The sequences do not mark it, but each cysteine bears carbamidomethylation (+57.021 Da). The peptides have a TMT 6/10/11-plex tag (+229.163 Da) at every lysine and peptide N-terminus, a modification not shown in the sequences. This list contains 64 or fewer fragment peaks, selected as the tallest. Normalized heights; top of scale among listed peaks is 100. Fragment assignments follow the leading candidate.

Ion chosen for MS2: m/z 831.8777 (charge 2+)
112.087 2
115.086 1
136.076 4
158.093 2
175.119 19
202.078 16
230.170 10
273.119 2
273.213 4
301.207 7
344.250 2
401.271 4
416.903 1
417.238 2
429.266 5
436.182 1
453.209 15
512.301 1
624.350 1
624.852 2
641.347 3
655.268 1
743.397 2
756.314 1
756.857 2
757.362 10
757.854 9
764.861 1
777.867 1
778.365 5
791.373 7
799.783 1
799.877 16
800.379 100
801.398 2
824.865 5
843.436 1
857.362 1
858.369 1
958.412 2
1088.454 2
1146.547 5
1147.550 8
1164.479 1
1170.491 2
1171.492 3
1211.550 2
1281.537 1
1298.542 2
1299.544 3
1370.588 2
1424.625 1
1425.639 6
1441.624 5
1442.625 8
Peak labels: 175.119 (y1 +R), 453.209 (y3 +YD), 655.268 (y5 +SD), 756.314 (y6 +T), 857.362 (y7 +T), 958.412 (y8 +T), 301.207 (b1 +A), 429.266 (b2 +Q), 158.093 (y1-NH3), 273.119 (y2-NH3), 436.182 (y3-NH3), 1170.491 (y10-CH4SO), 1298.542 (y11-CH4SO), 512.301 (b3-CH4SO), 641.347 (b4-CH4SO), 843.436 (b6-CH4SO), 1146.547 (b9-CH4SO), 273.213 (a1), 401.271 (a2), 799.877 (precursor-CH4SO(2+)), 112.087 (imm. R-NH3), 136.076 (imm. Y), 230.170 (whole tag), 858.369 (y7 M+1), 1171.492 (y10-CH4SO M+1)
Sequences that fit:
1) AQM(ox)ETTTSDYDR (confidence 99%)
Elemental formula: C64[13C]4H108N17[15N]O28S
Precursor mass error: +0.2 ppm
Bonds covered: 8 of 11
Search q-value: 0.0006

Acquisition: Sample from Chryseobacterium sp. P567. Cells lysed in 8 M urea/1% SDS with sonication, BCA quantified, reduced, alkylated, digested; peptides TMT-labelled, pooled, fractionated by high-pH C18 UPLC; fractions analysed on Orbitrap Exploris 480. Sample conditions: strain: WX1; material: cells; time: 24 h; medium: doxycycline degradation medium. The protease here was trypsin. The fragmentation method was HCD, and the measurements were made on Orbitrap Exploris 480.